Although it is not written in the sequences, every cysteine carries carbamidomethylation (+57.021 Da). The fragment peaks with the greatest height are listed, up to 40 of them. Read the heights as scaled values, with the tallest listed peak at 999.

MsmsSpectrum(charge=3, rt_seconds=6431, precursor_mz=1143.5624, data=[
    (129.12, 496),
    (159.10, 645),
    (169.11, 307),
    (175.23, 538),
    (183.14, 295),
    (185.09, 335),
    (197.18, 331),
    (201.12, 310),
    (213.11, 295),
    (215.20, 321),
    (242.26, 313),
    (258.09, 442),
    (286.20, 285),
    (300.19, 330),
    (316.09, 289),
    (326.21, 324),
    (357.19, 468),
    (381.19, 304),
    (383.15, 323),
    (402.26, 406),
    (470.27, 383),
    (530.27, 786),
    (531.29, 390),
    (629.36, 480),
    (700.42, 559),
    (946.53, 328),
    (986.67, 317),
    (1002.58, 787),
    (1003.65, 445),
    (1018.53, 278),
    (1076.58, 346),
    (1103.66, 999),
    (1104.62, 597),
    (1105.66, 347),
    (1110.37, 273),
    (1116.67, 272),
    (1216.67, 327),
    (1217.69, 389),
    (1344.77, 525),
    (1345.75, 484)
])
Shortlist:
1) GAEVLWEQLHDM[+15.9949]DFVNALGALTGNMAVQQVR: highly likely, 90%
Elemental formula: C149H234N42O47S2
Calculated mass: 3427.6653 Da
Cleavages seen: 14 of 30
Protein match: Isocitrate lyase (icl, I7G4E1)
Residues: 52-82
Protein's organism: Mycolicibacterium smegmatis
Observed mass: 3427.665 Da
What each peak is: b2+ = 129.12 | W immonium = 159.10 | y1+ = 175.23 | b3+ = 258.09 | b4+ = 357.19 | y3+ = 402.26 | b5+ = 470.27 | y4+ = 530.27 | y5+ = 629.36 | y6+ = 700.42 | b17++ = 986.67 | y9+ = 1002.58 | y9+ isotope = 1003.65 | y10+ = 1103.66 | y10+ isotope = 1104.62 | y11+ = 1216.67 | y13+ = 1344.77 | y13+ isotope = 1345.75

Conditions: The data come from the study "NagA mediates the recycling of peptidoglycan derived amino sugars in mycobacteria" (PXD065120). The sample material stems from Mycolicibacterium smegmatis. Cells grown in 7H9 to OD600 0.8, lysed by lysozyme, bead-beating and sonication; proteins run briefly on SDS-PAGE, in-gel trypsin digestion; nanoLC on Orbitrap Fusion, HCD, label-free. The sample: material: whole cells; medium: Middlebrook 7H9; time: mid-exponential phase (OD600 0.8); genotype: wild type. The protein sample was treated with trypsin for digestion. Instrument | Orbitrap Fusion. MS2 resolution: low (0.5 m/z tolerance).